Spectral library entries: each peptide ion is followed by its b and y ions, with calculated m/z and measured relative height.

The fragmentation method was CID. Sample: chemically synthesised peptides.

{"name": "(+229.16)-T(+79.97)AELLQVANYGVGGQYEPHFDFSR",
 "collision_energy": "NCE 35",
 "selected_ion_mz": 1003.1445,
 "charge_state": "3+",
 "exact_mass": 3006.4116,
 "ions": [[404.69, 2, "y6++"], [409.22, 12, "y3"], [411.18, 3, "b1"], [453.22, 9, "y7++"], [482.22, 2, "b2"], [517.74, 3, "y8++"], [524.25, 14, "y4"], [599.27, 3, "y9++"], [611.26, 11, "b3"], [663.30, 3, "y10++"], [671.31, 19, "y5"], [691.81, 6, "y11++"], [720.32, 16, "y12++"], [724.35, 22, "b4"], [769.85, 9, "y13++"], [798.37, 14, "y14++"], [808.37, 7, "y6"], [837.43, 24, "b5"], [879.90, 13, "y15++"], [905.43, 100, "y7"], [936.92, 11, "y16++"], [965.49, 49, "b6"], [972.44, 21, "y17++"], [1021.97, 4, "y18++"], [1034.47, 22, "y8"], [1064.56, 24, "b7"], [1086.00, 5, "y19++"], [1135.60, 18, "b8"], [1142.54, 5, "y20++"], [1169.06, 6, "b19++"], [1197.53, 23, "y9"], [1199.08, 7, "y21++"], [1242.59, 12, "b20++"], [1249.64, 12, "b9"], [1263.61, 3, "y22++"], [1299.12, 10, "y23++"], [1300.11, 20, "b21++"], [1325.59, 6, "y10"], [1373.64, 7, "b22++"], [1382.61, 12, "y11"], [1412.70, 9, "b10"], [1417.16, 4, "b23++"], [1439.63, 31, "y12"], [1469.72, 5, "b11"], [1538.70, 4, "y13"], [1568.79, 9, "b12"], [1595.72, 13, "y14"], [1625.81, 3, "b13"], [1682.84, 2, "b14"], [1758.79, 2, "y15"], [1810.89, 1, "b15"], [1872.83, 3, "y16"], [1943.87, 2, "y17"]]}

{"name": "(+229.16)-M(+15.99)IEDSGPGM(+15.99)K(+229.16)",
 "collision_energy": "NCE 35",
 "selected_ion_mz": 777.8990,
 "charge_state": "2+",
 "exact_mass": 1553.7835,
 "ions": [[376.28, 12, "y1"], [377.21, 11, "b1"], [490.29, 5, "b2"], [523.31, 1, "y2"], [619.33, 12, "b3"], [677.39, 12, "y4"], [734.36, 85, "b4"], [821.39, 100, "b5"], [878.41, 9, "b6"], [936.47, 13, "y7"], [1032.49, 2, "b8"], [1065.51, 9, "y8"], [1178.59, 10, "y9"], [1179.52, 9, "b9"]]}

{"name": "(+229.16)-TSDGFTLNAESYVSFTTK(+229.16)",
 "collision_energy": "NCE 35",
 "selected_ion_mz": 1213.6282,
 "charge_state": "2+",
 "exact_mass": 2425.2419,
 "ions": [[376.28, 26, "y1"], [418.25, 4, "b2"], [477.32, 13, "y2"], [533.28, 100, "b3"], [578.37, 23, "y3"], [590.30, 12, "b4"], [681.36, 2, "y10++"], [725.44, 16, "y4"], [737.37, 18, "b5"], [738.38, 7, "y11++"], [794.92, 4, "y12++"], [812.47, 69, "y5"], [838.41, 24, "b6"], [845.45, 2, "y13++"], [911.54, 28, "y6"], [947.49, 1, "y15++"], [951.50, 23, "b7"], [1048.52, 3, "y17++"], [1065.54, 27, "b8"], [1074.60, 15, "y7"], [1136.58, 30, "b9"], [1161.64, 5, "y8"], [1265.62, 30, "b10"], [1290.68, 19, "y9"], [1352.65, 12, "b11"], [1361.71, 22, "y10"], [1475.76, 38, "y11"], [1515.72, 9, "b12"], [1588.84, 14, "y12"], [1614.78, 33, "b13"], [1689.89, 18, "y13"], [1701.82, 5, "b14"], [1836.96, 9, "y14"], [1848.89, 4, "b15"], [1893.98, 66, "y15"], [1949.93, 3, "b16"]]}

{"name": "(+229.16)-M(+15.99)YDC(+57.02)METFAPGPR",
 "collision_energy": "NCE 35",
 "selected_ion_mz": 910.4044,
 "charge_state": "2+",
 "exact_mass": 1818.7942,
 "ions": [[329.19, 1, "y3"], [377.21, 5, "b1"], [426.25, 17, "y4"], [497.28, 9, "y5"], [540.27, 4, "b2"], [644.35, 7, "y6"], [655.30, 35, "b3"], [722.31, 2, "y12++"], [745.40, 36, "y7"], [815.33, 5, "b4"], [874.44, 8, "y8"], [946.37, 2, "b5"], [1005.48, 9, "y9"], [1075.41, 20, "b6"], [1165.51, 100, "y10"], [1176.46, 4, "b7"], [1280.54, 11, "y11"], [1323.53, 6, "b8"], [1394.56, 22, "b9"], [1443.60, 21, "y12"], [1645.69, 2, "b12"]]}

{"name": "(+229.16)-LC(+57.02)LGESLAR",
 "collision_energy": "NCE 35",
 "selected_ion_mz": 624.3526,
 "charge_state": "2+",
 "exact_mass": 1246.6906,
 "ions": [[175.12, 2, "y1"], [246.16, 3, "y2"], [316.67, 2, "y6++"], [343.25, 32, "b1"], [359.24, 4, "y3"], [446.27, 100, "y4"], [503.28, 30, "b2"], [575.31, 4, "y5"], [616.37, 30, "b3"], [632.34, 20, "y6"], [673.39, 16, "b4"], [745.42, 22, "y7"], [802.43, 96, "b5"], [889.47, 36, "b6"], [905.45, 69, "y8"], [1002.55, 28, "b7"], [1073.59, 46, "b8"]]}

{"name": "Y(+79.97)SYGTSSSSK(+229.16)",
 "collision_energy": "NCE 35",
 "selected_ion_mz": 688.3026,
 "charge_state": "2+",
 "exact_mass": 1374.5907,
 "ions": [[331.07, 9, "b2"], [376.28, 77, "y1"], [413.23, 2, "y6++"], [441.74, 2, "y7++"], [463.31, 49, "y2"], [494.13, 8, "b3"], [523.27, 68, "y8++"], [550.34, 54, "y3"], [551.15, 28, "b4"], [566.79, 9, "y9++"], [637.37, 68, "y4"], [652.20, 41, "b5"], [724.40, 100, "y5"], [739.23, 10, "b6"], [825.45, 31, "y6"], [826.27, 24, "b7"], [882.47, 79, "y7"], [913.30, 8, "b8"], [1000.33, 6, "b9"], [1045.54, 4, "y8"]]}